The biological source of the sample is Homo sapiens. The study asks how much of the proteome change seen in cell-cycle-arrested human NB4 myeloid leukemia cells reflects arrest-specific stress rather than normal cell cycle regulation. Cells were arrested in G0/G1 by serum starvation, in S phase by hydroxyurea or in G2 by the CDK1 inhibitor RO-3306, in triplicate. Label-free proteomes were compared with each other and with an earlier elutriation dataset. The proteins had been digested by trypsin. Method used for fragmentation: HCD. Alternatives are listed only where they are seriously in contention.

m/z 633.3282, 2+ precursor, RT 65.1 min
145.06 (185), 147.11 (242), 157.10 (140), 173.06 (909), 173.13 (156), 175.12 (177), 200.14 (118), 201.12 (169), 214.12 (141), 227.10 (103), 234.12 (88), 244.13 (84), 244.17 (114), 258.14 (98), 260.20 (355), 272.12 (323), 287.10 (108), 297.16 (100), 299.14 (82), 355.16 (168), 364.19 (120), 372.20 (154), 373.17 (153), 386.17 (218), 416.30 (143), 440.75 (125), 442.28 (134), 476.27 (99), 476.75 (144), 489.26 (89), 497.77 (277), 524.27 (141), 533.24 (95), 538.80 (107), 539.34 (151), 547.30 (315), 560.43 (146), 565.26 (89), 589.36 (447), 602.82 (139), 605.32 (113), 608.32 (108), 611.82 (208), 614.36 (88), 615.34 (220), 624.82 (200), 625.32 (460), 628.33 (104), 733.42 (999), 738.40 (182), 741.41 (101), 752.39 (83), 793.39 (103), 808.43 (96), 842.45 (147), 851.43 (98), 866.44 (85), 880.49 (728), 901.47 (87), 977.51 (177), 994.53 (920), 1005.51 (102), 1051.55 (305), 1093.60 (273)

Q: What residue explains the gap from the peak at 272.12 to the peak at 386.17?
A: The residue mass of asparagine (N) is 114.04, which matches the gap of 114.05.

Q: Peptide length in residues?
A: Residues: 10.

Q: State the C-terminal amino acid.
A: Lysine, i.e. K.

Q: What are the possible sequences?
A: [Carbamyl]-EVNFTSELRK
How sure: 99%

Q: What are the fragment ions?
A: 147.11 y1; 416.30 y3; 733.42 y6; 880.49 y7; 440.75 y7²⁺; 994.53 y8; 497.77 y8²⁺; 1093.60 y9; 547.30 y9²⁺; 173.06 b1; 272.12 b2; 386.17 b3; 533.24 b4; 614.36 y5-H2O; 615.34 y5-NH3; 977.51 y8-NH3; 489.26 y8-NH3²⁺; 145.06 a1; 244.13 a2; 624.82 parent-NH3²⁺; 214.12 int(VN)